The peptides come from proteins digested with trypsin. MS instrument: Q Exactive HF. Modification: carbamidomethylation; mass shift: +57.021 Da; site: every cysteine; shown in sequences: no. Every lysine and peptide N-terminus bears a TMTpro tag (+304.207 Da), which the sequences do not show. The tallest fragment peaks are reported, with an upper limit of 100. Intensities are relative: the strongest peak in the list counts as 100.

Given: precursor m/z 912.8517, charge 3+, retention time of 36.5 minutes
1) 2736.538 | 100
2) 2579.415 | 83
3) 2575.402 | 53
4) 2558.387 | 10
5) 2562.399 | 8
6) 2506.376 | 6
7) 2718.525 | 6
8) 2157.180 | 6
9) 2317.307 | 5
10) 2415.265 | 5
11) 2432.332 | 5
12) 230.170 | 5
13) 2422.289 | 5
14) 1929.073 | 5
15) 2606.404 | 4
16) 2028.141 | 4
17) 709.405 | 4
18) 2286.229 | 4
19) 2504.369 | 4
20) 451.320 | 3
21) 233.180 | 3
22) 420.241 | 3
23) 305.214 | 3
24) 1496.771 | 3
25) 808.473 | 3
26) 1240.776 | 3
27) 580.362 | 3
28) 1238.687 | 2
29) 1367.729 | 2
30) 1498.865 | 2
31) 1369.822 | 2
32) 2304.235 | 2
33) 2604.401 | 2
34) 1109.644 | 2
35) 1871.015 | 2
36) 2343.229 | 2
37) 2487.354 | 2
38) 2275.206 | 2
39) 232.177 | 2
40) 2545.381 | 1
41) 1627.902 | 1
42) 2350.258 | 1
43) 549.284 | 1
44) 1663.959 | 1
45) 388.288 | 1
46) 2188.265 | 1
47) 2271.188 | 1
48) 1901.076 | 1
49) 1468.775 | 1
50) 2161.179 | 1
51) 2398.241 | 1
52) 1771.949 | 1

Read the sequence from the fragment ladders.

From precursor m/z 912.8517 and charge 3+, the neutral mass comes to 2735.533 Da.

y series from the C-terminal end, starting value H2O + H+ (19.018):
y1 451.320: +432.302 = K(+304.21)
y2 580.362: +129.042 = E
y3 709.405: +129.043 = E
y4 808.473: +99.068 = V
y5 1240.776: +432.303 = K(+304.21)
y6 1369.822: +129.046 = E
y7 1498.865: +129.043 = E
y8 1627.902: +129.037 = E
y10 2188.265: +560.363 = a mass that would fit K(+304.21) + Q
y11 2317.307: +129.042 = E
How far from the last y ion to MH+? 419.23 = D with the terminal +304.21

b series, N-terminal residue first, counted from a proton (1.007):
b1 420.241: +419.234 = D with the terminal +304.21
b2 549.284: +129.043 = E
b4 1109.644: +560.360 = a mass that would fit K(+304.21) + Q
b5 1238.687: +129.043 = E
b6 1367.729: +129.042 = E
b7 1496.771: +129.042 = E
b8 1929.073: +432.302 = K(+304.21)
b9 2028.141: +99.068 = V
b10 2157.180: +129.039 = E
b11 2286.229: +129.049 = E
MH+ - H2O - last b ion: 432.30 = K(+304.21)

So far the sequence reads DE[560.360 Da]EEEKVEEK, with masses in place of the unread parts.

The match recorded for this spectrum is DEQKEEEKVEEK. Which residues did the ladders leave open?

560.360 Da is QK(+304.21), whose residues add up to 560.361.
Peptide mass: 2735.534 Da (calculated).

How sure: 99%
Identified fragments:
451.320 y1
580.362 y2
709.405 y3
808.473 y4
1240.776 y5
1369.822 y6
1498.865 y7
1627.902 y8
2188.265 y10
2317.307 y11
420.241 b1
549.284 b2
1109.644 b4
1238.687 b5
1367.729 b6
1496.771 b7
1929.073 b8
2028.141 b9
2157.180 b10
2286.229 b11
1468.775 a7
1901.076 a8
2736.538 precursor
305.214 whole tag